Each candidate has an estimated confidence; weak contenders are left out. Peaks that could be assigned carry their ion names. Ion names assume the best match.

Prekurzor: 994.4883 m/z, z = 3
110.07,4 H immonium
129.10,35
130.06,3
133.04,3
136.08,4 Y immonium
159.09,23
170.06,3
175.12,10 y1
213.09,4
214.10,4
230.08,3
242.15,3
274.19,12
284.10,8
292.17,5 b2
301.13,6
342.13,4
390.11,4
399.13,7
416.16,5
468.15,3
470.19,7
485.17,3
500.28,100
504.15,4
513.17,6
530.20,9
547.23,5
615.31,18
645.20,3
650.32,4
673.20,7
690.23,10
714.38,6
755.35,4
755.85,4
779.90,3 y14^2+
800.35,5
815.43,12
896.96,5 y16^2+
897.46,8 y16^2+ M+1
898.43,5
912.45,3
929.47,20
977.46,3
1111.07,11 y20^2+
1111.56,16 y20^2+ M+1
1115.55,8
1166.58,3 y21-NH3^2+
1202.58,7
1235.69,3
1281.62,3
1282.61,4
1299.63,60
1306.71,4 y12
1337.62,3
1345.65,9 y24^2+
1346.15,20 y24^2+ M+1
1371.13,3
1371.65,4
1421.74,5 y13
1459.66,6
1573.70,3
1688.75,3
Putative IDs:
  YKPDEQPSLMPHHDASTFTVNIALNR 0.90
Mods: none
Molecular formula: C131H201N37O41S
Theoretical neutral mass: 2980.4501 Da
Precursor error: -2.4 ppm
Backbone bonds with an ion: 7 of 25
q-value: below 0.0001
Protein: Procollagen-lysine,2-oxoglutarate 5-dioxygenase 1 (Plod1, Q9R0E2)
Measured neutral mass: 2980.443 Da
Stretches of unproven order: Y1-K2, P3-Q6, P7-M10, P11-H12, A15-N25
Further peaks fit a co-eluting peptide: WNDNC(+57.02)PSWNTVDPEVR (2+, m/z 994.93): y2 274.19, b2 301.13, b3 416.16, y4 500.28, b4 530.20, y5 615.31, b5 690.23, y6 714.38, y7 815.43, y8 929.47, y9 1115.55, y10 1202.58, y11 1299.63, y12 1459.66, y13 1573.70

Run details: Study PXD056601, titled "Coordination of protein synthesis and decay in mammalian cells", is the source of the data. Sample species: Mus musculus. Digest: trypsin. Peptides were fragmented with HCD and the spectra were recorded on Orbitrap Exploris 480.